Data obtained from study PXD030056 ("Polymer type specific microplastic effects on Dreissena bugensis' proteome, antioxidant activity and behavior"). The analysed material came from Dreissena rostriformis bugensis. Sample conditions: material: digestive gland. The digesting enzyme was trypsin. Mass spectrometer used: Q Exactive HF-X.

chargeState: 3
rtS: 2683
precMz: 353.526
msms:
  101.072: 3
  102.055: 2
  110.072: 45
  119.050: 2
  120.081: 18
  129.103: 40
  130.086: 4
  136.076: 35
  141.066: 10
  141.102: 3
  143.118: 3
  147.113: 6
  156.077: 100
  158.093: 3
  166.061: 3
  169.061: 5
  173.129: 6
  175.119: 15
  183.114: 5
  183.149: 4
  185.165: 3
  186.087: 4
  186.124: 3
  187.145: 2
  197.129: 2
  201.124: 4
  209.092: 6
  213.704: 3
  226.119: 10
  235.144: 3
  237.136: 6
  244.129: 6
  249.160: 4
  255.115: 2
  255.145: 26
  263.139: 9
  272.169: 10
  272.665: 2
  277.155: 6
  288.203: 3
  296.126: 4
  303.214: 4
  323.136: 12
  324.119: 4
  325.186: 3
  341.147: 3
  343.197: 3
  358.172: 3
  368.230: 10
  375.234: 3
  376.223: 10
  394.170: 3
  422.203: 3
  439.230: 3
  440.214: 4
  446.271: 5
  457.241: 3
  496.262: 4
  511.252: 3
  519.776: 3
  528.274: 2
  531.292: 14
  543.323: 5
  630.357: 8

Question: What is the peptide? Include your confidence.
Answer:
  ANDKVYLVH [secure]

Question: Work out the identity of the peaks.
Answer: 156.077 y(1), 110.072 imm(H), 136.076 imm(Y), 255.145 y(2), 531.292 y(4), 368.230 y(3), 376.223 VYL internal, 263.139 VY internal, 630.357 y(5), 244.129 DK internal, 237.136 y(2)-H2O, 277.155 YL internal, 169.061 b(2)-NH3, 249.160 YL-CO internal, 186.087 b(2), 457.241 NDKV internal, 235.144 VY-CO internal, 343.197 DKV internal, 158.093 a(2), 358.172 NDK internal, 511.252 b(5)-NH3, 528.274 b(5)

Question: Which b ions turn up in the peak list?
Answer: b2 and b5.

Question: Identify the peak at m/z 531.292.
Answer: That peak, m/z 531.292, is y(4): the last 4 residues (YLVH), charge 1+.